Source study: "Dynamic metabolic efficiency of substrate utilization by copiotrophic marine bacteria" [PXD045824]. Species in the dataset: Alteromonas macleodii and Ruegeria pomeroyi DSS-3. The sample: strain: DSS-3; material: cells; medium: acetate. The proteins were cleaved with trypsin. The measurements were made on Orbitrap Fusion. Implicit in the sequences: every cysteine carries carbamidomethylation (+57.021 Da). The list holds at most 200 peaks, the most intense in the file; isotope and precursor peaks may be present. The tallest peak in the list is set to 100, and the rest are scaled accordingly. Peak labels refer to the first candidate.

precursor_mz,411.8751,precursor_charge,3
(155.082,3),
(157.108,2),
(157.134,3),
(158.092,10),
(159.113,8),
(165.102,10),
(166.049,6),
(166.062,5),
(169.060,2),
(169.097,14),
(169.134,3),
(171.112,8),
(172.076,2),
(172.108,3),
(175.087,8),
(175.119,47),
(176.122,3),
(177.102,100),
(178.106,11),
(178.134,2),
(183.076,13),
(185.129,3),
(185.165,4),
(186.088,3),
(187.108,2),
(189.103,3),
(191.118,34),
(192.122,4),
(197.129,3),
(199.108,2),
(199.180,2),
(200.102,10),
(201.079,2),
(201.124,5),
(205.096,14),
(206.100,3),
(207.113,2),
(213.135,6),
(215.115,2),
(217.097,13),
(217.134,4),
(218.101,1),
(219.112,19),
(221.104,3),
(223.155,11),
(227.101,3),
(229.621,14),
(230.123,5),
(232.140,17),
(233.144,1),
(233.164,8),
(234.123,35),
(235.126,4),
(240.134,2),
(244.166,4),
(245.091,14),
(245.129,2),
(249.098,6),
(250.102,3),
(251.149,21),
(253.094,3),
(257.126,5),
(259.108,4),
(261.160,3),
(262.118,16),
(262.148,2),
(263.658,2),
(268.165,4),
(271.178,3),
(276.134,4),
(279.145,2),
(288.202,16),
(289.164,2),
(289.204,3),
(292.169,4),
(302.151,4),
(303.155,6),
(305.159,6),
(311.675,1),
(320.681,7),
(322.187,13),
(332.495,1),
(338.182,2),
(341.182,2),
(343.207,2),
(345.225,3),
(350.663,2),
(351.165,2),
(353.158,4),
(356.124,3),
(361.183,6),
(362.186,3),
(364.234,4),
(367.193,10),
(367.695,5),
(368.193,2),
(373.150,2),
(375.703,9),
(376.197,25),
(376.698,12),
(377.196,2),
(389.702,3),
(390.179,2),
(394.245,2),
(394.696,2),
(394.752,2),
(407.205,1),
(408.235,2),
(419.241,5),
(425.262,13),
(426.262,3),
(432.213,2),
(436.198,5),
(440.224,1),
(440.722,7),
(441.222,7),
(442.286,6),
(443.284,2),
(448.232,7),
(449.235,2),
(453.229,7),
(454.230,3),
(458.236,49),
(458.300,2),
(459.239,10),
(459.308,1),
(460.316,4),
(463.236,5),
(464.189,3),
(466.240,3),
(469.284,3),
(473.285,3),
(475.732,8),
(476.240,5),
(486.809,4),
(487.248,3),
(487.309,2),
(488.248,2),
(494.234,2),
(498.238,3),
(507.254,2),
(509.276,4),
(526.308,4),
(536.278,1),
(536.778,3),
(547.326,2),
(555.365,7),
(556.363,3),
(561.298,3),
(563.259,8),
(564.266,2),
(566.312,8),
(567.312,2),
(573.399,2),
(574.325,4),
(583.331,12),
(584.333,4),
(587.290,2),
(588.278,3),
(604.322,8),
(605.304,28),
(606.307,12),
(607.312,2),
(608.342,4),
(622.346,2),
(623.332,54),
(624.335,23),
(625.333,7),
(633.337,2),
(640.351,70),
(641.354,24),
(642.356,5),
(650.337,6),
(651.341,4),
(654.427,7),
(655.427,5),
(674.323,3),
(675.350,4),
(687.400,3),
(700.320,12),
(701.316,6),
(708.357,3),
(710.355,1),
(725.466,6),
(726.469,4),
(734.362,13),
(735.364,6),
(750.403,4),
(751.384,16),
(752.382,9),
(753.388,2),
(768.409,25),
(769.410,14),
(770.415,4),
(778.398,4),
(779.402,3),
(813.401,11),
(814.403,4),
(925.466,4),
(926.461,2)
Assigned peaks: [(175.119, "y1"), (288.202, "y2"), (425.262, "y3"), (213.135, "y3++"), (526.308, "y4"), (263.658, "y4++"), (583.331, "y5"), (292.169, "y5++"), (640.351, "y6"), (320.681, "y6++"), (768.409, "y7"), (205.096, "b2"), (157.108, "y1-H2O"), (158.092, "y1-NH3"), (271.178, "y2-NH3"), (408.235, "y3-NH3"), (622.346, "y6-H2O"), (311.675, "y6-H2O++"), (750.403, "y7-H2O"), (751.384, "y7-NH3"), (375.703, "y7-H2O++"), (376.197, "y7-NH3++"), (177.102, "a2"), (186.088, "QG internal"), (223.155, "HL-CO internal"), (234.123, "FN-CO internal"), (251.149, "HL internal"), (262.118, "FN internal"), (276.134, "FQ internal"), (353.158, "GGTH internal"), (390.179, "NFQ internal"), (176.122, "y1 13C"), (178.106, "a2 13C"), (206.100, "b2 13C"), (235.126, "FN-CO internal 13C"), (289.204, "y2 13C"), (376.698, "y7-NH3++ 13C"), (377.196, "y7-NH3++ 13C2"), (426.262, "y3 13C"), (584.333, "y5 13C"), (641.354, "y6 13C"), (642.356, "y6 13C2"), (752.382, "y7-NH3 13C"), (753.388, "y7-NH3 13C2"), (769.410, "y7 13C"), (770.415, "y7 13C2")]
Plausible peptides: {"GFNFQGGTHLR": "almost certain, 99%"}
PTMs: none; Mass error: -1.3 ppm; Share of listed intensity explained: 41%; Backbone bonds with an ion: 8 of 10; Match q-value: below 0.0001; From protein: Glutamate/glutamine/aspartate/asparagine ABC transporter, permease protein (SPO0520, Q5LW23); Protein's organism: Ruegeria pomeroyi; Residues whose order the peaks leave open: G1-F2, N3-F4
Another precursor seems to contribute: GLLHIHDCLR/3 at m/z 411.89, with b2 171.112, y3 448.232, y4 563.259, y5 700.320, y6 813.401